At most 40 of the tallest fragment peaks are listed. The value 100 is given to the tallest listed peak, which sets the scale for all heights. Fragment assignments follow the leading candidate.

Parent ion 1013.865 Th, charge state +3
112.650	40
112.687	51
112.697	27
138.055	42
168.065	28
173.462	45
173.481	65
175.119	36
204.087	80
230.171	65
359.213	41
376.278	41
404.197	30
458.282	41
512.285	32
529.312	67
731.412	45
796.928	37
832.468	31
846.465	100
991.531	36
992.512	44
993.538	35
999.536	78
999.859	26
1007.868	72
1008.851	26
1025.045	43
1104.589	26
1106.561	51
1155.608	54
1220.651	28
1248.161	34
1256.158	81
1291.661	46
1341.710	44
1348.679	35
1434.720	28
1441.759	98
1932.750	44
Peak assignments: [(846.465, "y13²⁺"), (1256.158, "b19²⁺"), (1007.868, "prec-H2O³⁺"), (529.312, "y5"), (230.171, "whole tag"), (1106.561, "y10"), (1291.661, "y22²⁺"), (731.412, "b5"), (1025.045, "b15²⁺"), (359.213, "b1"), (458.282, "b2"), (796.928, "y12²⁺"), (175.119, "y1"), (991.531, "y9"), (1348.679, "b11"), (1248.161, "y21²⁺"), (512.285, "y5-NH3"), (832.468, "b6"), (1104.589, "y18²⁺")]
Best hit: (+229.16)-EVSSVTSTVNDVEK(+229.16)DM(+31.99)VTVPGTVR
How sure: very low, 35%
Precursor neutral mass: 3038.573 Da

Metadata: Origin (species): Chlamydomonas reinhardtii. Experimental condition: material: extracellular vesicles from culture medium. Digestion enzyme: trypsin. Acquired on Orbitrap Fusion with HCD.